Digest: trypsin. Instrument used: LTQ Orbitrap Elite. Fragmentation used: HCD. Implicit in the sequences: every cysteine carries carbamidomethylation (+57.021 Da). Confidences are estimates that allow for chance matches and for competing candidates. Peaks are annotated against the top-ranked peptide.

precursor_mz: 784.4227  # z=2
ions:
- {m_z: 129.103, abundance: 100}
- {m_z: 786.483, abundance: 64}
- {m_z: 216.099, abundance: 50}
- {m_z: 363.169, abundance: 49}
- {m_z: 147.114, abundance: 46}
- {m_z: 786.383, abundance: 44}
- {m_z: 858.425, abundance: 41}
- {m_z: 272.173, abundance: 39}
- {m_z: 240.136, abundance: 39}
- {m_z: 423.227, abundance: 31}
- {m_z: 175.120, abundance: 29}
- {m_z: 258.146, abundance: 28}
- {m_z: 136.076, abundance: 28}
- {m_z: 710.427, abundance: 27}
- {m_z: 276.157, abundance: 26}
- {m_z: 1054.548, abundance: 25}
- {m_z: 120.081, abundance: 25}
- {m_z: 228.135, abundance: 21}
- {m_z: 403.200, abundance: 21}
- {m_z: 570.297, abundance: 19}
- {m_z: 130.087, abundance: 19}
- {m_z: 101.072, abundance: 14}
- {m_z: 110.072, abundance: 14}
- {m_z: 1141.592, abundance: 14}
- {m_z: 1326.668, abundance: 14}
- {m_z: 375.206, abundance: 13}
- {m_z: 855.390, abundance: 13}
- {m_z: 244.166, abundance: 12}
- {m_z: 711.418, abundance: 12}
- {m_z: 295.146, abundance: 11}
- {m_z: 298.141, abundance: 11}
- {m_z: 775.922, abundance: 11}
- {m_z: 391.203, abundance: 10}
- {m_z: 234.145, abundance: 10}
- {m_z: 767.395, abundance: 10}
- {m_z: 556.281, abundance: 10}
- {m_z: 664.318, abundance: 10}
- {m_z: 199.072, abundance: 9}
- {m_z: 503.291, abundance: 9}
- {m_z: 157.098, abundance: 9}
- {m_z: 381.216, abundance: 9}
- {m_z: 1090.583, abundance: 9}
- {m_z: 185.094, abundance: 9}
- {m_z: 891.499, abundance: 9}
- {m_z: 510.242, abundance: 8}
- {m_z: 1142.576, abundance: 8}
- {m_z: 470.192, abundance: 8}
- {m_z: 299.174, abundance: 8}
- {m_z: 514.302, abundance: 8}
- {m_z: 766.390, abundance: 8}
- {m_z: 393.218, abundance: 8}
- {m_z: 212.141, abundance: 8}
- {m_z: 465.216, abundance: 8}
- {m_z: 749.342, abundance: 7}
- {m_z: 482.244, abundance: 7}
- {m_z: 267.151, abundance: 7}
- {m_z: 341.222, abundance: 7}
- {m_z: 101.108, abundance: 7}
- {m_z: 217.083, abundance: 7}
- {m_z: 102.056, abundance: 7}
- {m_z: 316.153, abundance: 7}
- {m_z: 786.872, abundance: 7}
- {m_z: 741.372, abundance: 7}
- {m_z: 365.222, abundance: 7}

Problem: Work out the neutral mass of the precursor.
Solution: The neutral mass is 1566.831 Da, from (m/z − 1.00728) × 2.

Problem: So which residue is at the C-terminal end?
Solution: K, that is, lysine.

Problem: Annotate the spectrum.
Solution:
- 147.11: y1 +K
- 276.16: y2 +E
- 503.29: y4 +NL
- 858.43: y7 +PEE
- 1054.55: y9 +PV
- 1141.59: y10 +S
- 1326.67: y12 +GQ
- 514.30: b5
- 710.43: b7 +PV
- 129.10: y1-H2O
- 130.09: y1-NH3
- 258.15: y2-H2O
- 101.11: a1
- 775.92: precursor-NH3++
- 299.17: internal-LGQ
- 381.22: internal-SPVP
- 423.23: internal-PVPE
- 470.19: internal-PEEN
- 101.07: Q immonium
- 102.06: E immonium

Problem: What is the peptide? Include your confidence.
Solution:
* KLGQSPVPEENLEK (confidence 99%)

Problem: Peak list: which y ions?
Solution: y1, y2, y4, y7, y9, y10 and y12.

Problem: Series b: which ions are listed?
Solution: b5 and b7.

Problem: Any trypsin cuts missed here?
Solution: n = 1; after K1.